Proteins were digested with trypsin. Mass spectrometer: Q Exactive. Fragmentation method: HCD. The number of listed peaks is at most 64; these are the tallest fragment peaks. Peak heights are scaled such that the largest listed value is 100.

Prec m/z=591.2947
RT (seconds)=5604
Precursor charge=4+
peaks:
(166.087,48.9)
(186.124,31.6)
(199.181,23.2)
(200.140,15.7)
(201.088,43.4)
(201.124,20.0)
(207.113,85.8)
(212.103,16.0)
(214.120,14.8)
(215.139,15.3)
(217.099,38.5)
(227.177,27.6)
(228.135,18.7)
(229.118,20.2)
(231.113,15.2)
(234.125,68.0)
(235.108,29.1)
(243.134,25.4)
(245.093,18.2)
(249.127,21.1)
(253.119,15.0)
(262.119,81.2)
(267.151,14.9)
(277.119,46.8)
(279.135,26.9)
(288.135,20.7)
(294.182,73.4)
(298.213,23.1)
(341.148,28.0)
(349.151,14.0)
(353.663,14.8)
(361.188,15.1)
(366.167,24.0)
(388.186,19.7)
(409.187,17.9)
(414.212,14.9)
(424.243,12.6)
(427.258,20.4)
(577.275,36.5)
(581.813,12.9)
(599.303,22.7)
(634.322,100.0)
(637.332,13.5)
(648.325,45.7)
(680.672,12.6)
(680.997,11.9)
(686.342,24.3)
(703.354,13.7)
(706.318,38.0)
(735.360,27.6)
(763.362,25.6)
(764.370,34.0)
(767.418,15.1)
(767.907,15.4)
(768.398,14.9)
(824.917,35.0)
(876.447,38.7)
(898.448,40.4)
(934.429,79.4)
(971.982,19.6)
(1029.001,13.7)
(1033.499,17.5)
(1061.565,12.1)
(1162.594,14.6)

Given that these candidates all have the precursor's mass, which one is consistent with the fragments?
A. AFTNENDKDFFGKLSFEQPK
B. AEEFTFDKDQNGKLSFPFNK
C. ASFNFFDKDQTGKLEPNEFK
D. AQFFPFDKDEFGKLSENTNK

C = ASFNFFDKDQTGKLEPNEFK. A count of matched b and y ions gives 3 for A, 2 for B, 16 for C and 1 for D.

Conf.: 99%
Fragment ions: 288.135 (b3-H2O+) | 294.182 (y2+) | 341.148 (internal-EPN) | 349.151 (internal-SFN) | 409.187 (internal-FNF) | 581.813 (y10++) | 599.303 (y15+++) | 634.322 (y5+) | 637.332 (y11-NH3++) | 648.325 (y16+++) | 686.342 (y17+++) | 703.354 (y12++) | 735.360 (y18+++) | 763.362 (y6+) | 764.370 (y19+++) | 824.917 (y14++) | 876.447 (y7+) | 898.448 (y15++) | 971.982 (y16++) | 1029.001 (y17++) | 1061.565 (y9+)